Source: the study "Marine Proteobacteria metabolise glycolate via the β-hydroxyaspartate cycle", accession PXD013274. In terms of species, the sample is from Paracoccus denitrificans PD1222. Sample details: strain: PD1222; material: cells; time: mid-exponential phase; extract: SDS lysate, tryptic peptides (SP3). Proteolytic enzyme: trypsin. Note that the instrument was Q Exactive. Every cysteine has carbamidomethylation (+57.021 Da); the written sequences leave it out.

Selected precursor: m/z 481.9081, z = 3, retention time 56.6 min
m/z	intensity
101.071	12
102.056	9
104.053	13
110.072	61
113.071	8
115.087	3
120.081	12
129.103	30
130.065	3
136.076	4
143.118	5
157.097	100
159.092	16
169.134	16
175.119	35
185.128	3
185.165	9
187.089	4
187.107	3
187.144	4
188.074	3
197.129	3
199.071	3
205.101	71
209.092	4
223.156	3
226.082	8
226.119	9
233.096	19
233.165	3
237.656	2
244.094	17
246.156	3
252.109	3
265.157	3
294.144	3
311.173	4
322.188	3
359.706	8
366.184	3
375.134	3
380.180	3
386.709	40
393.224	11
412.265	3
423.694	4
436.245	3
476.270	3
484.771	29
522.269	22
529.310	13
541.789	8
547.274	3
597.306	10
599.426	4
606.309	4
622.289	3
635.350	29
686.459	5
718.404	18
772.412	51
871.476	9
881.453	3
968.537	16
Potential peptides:
* TMENPVHIEAFR | 0.99
PTMs: none | Calculated monoisotopic mass: 1442.6976 Da | Bonds covered: 10 of 11 | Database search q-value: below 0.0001 | Organism: Paracoccus denitrificans | Order not fixed by the main ion series: T1-M2
Fragment ions:
m/z 102.056: E immonium
m/z 104.053: M immonium
m/z 110.072: H immonium
m/z 120.081: F immonium
m/z 169.134: internal PV-CO
m/z 175.119: y1
m/z 197.129: internal PV
m/z 205.101: a2
m/z 226.082: internal EN-H2O
m/z 233.096: b2
m/z 244.094: internal EN
m/z 311.173: internal NPV
m/z 322.188: y2
m/z 375.134: internal MEN
m/z 386.709: y6^2
m/z 393.224: y3
m/z 436.245: y7^2
m/z 484.771: y8^2
m/z 522.269: y4
m/z 541.789: y9^2
m/z 597.306: y10-H2O^2
m/z 606.309: y10^2
m/z 635.350: y5
m/z 772.412: y6
m/z 871.476: y7
m/z 968.537: y8